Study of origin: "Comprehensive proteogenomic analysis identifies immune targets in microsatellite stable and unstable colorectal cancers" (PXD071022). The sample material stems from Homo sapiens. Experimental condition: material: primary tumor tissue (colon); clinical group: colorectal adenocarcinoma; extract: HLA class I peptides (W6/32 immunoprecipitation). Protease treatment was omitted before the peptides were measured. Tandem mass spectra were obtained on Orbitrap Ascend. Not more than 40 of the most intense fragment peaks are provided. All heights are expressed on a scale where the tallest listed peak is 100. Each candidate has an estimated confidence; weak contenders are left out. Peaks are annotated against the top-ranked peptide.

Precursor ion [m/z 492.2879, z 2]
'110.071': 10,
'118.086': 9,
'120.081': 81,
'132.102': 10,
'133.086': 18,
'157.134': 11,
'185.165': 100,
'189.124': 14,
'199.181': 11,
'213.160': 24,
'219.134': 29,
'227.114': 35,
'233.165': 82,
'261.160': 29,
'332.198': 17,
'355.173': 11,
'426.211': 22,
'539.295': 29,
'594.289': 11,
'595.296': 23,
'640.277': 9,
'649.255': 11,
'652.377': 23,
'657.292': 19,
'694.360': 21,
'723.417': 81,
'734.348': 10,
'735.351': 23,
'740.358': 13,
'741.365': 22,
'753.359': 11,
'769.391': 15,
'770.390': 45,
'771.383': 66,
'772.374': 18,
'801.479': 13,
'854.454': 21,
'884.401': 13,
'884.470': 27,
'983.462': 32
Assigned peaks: 110.071 (H immonium), 120.081 (F immonium), 227.114 (y2), 233.165 (a2), 261.160 (b2), 332.198 (b3), 355.173 (y4), 426.211 (y5), 539.295 (y6), 652.377 (y7), 723.417 (y8)
Hits:
1. FLALLAGAHA | 0.99
Molecular formula: C47H74N12O11; Calculated mass: 982.5600 Da; Precursor mass error: +1.3 ppm; Matched intensity: 39%; Cleavages seen: 6 of 9; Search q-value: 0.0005; Source protein: Phospholipid transfer protein (PLTP, P55058); Position in protein: 8-17; Residues the ladder does not order: F1-L2, G7-A8, H9-A10